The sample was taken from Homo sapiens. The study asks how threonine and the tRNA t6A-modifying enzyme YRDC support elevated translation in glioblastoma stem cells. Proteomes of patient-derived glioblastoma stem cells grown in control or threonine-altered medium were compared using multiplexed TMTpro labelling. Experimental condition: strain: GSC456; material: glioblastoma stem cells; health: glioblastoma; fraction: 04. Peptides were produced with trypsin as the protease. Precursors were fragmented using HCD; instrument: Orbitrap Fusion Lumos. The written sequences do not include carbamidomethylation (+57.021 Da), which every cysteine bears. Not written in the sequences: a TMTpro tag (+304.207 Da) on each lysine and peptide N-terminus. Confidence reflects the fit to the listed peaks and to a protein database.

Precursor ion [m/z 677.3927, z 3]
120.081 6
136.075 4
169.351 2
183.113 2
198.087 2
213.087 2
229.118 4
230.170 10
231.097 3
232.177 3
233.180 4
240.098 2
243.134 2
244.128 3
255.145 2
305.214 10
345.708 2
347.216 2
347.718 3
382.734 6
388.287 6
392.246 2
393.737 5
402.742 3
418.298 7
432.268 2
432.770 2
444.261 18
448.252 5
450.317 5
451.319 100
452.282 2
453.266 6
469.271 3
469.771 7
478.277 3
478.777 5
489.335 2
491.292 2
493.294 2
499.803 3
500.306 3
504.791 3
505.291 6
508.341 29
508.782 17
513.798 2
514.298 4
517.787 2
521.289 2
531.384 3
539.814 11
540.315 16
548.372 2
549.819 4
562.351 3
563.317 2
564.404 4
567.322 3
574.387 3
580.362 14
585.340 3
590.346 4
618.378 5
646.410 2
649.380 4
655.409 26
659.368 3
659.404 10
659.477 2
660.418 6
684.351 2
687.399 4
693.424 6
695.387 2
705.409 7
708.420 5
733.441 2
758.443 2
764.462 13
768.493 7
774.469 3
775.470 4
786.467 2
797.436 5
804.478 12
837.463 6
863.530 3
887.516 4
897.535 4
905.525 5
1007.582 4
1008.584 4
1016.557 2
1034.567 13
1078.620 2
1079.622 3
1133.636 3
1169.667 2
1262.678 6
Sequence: LAESVTEVEIFGK (0.99)
PTMs: only the fixed ones | Elemental formula: C80[13C]14H154N16[15N]4O28 | Calculated monoisotopic mass: 2029.1593 Da | Precursor error: -1.5 ppm | Matched intensity: 45% | Neutral mass: 2029.156 Da | Cleavage: one end was not made by the enzyme | Stretches of unproven order: none
Explained peaks: 451.32: y1, 508.34: y2, 655.41: y3, 1034.57: b7, 804.48: b5, 305.21: tag ion, 705.41: b4, 418.30: b1, 768.49: y4, 1262.68: b9, 120.08: F immonium, 905.53: b6, 618.38: b3, 687.40: b4-18, 887.52: b6-18, 229.12: int. EV, 897.54: y5, 231.10: int. TE, 1133.64: b8, 1016.56: b7-18, 786.47: b5-18, 213.09: int. TE-18, 243.13: int. EI, 489.34: b2